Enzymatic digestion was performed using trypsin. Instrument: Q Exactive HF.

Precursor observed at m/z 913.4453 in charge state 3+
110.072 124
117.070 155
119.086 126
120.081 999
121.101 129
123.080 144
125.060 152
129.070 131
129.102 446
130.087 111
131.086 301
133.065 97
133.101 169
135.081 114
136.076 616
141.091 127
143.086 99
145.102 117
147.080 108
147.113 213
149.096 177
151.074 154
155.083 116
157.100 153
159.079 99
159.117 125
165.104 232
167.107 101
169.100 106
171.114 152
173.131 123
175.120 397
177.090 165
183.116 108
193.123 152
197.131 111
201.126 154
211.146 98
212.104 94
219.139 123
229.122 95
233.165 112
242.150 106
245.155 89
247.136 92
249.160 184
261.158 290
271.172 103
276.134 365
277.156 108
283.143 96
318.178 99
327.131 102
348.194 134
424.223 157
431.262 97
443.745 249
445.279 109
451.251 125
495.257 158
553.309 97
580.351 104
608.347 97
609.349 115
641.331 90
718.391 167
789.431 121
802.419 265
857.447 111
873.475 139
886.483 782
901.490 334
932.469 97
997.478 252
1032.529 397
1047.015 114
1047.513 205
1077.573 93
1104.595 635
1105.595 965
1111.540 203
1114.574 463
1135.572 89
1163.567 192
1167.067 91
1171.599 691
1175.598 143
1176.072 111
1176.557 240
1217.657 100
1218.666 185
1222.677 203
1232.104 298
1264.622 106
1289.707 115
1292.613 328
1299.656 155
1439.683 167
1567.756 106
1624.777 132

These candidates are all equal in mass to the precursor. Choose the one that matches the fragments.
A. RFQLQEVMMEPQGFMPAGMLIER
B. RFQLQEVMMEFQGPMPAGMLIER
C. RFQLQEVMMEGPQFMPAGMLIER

The answer is B.

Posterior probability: 0.99
Annotated peaks: [(175.120, "y1"), (718.391, "y6"), (789.431, "y7"), (886.483, "y8"), (443.745, "y8++"), (1114.574, "y10"), (1171.599, "y11"), (1299.656, "y12"), (802.419, "b6"), (901.490, "b7"), (451.251, "b7++"), (1032.529, "b8"), (1163.567, "b9"), (1292.613, "b10"), (1439.683, "b11"), (1567.756, "b12"), (1624.777, "b13"), (641.331, "y12-H2O++"), (1135.572, "a9"), (1264.622, "a10"), (283.143, "int QGP"), (120.081, "imm F")]